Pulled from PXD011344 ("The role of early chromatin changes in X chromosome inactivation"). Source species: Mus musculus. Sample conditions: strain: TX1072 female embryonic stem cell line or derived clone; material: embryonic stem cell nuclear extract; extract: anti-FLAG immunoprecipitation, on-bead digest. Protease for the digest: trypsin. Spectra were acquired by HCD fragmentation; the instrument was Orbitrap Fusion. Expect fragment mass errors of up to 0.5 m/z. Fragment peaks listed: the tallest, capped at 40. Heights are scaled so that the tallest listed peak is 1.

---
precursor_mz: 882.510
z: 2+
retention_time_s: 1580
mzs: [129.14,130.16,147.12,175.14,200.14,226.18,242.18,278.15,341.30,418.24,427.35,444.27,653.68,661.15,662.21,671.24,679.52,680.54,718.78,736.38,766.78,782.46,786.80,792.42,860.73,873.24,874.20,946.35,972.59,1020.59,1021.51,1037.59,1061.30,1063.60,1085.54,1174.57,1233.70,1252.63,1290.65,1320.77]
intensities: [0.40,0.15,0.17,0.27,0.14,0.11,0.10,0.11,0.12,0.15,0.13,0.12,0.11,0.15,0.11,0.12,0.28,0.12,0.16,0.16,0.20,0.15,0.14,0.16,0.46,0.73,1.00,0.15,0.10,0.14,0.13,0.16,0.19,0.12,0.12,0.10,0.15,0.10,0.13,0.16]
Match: SSSRLPVPSAIPKPATR
Estimated confidence: good
Share of listed intensity explained: 31%
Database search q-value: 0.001
Taxon: Mus musculus
Ions assigned:
a2: 147.12
y1 or b2: 175.14
b4: 418.24
y8^2+: 427.35
y4: 444.27
y7: 782.46
prec-H2O^2+: 873.24
y10-NH3: 1020.59
y10: 1037.59
b12-H2O: 1174.57
y12: 1233.70
b13: 1320.77